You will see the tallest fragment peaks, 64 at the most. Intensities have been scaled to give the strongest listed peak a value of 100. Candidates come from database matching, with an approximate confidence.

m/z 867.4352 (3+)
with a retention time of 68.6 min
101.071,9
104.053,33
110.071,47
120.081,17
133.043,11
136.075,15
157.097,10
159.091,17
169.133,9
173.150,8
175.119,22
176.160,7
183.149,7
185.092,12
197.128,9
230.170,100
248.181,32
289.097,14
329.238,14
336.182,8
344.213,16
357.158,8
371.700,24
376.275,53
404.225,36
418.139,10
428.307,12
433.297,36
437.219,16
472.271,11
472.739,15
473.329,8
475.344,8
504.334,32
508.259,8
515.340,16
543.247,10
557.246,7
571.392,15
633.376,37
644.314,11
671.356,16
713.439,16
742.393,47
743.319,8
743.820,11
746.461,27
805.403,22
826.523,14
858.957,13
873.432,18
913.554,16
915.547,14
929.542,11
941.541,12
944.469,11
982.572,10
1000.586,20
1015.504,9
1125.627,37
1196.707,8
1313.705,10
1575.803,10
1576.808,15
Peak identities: y1+ +R 175.119; y5+ 571.392; y9+ 941.541; y11+ +PS 1125.627; y13+ +ST 1313.705; b5+ 671.356; b6+ +A 742.393; b7+ +M 873.432; b8+ +A 944.469; b9+ +A 1015.504; imm M 104.053; intact tag 230.170
ID: [+229.1629]-GPDTAAMAASNASTPSPSADLLGIR, probable
PTMs: a TMT 6/10/11-plex tag on the N-terminus
Molecular formula: C106[13C]4H183N30[15N]O39S
Precursor mass error: -10.6 ppm
Matched intensity: 28%
Source protein: AP-2 complex subunit alpha (AP2A1, I3JLS8)
Protein positions: 647-671
Organism: Oreochromis niloticus
Observed mass: 2599.284 Da
Order taken from the database: G1-A5, S10-A12, S13-T14, P15-S16, P17-D20, L21-I24

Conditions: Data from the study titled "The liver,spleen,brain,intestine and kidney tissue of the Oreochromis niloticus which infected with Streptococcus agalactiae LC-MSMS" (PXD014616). Sample species: Oreochromis niloticus niloticus. Sample details: fraction: 10. Digestion enzyme: trypsin. Note that the data were acquired on Q Exactive with HCD fragmentation.